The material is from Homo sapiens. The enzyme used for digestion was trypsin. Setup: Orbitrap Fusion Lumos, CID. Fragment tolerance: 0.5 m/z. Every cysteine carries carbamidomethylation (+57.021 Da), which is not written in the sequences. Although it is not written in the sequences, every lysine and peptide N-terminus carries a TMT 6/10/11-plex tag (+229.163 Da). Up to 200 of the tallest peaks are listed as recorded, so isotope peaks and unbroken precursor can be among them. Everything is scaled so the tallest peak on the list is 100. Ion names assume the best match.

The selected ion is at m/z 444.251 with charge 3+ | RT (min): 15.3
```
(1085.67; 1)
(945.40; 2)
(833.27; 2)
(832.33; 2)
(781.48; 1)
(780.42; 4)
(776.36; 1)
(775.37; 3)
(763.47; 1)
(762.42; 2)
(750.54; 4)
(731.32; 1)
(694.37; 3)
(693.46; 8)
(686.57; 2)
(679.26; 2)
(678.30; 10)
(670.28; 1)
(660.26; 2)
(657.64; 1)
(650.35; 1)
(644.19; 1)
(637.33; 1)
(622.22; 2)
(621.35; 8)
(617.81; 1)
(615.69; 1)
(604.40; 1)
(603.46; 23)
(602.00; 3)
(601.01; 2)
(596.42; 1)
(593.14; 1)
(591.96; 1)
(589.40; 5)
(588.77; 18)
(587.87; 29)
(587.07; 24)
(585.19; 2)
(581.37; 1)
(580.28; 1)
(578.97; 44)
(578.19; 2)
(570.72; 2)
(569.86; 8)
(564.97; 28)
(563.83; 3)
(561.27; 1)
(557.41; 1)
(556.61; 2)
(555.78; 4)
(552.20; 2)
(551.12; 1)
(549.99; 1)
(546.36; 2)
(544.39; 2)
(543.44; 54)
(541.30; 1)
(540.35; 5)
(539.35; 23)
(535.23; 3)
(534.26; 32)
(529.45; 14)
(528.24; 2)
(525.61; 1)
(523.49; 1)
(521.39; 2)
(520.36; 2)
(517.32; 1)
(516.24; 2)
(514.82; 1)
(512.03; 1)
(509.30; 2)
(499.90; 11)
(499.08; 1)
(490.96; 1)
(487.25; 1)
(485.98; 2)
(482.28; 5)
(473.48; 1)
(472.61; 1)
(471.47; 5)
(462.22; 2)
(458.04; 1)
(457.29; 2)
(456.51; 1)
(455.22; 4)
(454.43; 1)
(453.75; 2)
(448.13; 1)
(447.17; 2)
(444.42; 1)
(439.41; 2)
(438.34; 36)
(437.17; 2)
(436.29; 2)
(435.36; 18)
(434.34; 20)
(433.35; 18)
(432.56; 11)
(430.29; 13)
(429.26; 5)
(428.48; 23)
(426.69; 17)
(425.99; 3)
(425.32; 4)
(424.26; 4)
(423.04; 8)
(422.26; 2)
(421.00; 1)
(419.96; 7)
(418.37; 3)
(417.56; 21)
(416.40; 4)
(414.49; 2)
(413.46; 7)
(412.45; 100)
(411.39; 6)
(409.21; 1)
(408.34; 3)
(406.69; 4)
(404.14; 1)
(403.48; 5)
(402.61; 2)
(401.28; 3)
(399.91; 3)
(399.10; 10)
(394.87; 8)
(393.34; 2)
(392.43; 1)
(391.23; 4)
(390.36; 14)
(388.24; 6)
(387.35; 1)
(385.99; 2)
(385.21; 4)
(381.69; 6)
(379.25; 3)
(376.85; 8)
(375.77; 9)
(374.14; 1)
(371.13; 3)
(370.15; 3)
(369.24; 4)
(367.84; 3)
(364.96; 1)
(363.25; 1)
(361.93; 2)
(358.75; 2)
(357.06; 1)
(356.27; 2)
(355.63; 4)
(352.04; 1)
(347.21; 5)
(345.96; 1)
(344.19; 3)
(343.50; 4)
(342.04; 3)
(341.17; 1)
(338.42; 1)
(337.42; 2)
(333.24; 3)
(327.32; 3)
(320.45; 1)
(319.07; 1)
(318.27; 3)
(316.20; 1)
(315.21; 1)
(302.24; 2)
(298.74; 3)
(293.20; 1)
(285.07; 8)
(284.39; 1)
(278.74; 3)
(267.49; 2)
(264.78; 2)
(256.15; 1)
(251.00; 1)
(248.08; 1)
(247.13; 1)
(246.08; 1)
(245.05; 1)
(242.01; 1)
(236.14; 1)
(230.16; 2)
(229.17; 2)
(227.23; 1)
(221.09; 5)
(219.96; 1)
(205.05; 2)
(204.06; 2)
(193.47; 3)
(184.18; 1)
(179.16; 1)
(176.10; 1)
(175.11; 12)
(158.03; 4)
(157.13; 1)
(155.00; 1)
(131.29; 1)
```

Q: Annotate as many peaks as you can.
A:
* 175.11 = y1
* 333.24 = y3
* 388.24 = y9^2+
* 390.36 = y4 or b6-H2O^2+
* 399.10 = b6^2+
* 430.29 = y5-NH3
* 438.34 = precursor-H2O^3+
* 499.90 = b9^2+
* 534.26 = y6
* 535.23 = y6 13C
* 539.35 = b3-NH3
* 540.35 = b3-NH3 13C
* 543.44 = b10^2+
* 578.97 = b11^2+
* 621.35 = y7
* 622.22 = y7 13C
* 678.30 = y8
* 679.26 = y8 13C
* 693.46 = b5-NH3
* 694.37 = b5-NH3 13C
* 775.37 = y9
* 776.36 = y9 13C
* 832.33 = y10
* 833.27 = y10 13C

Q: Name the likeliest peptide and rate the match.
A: RLGPGSSGGSAR
Certainty: confident, 99%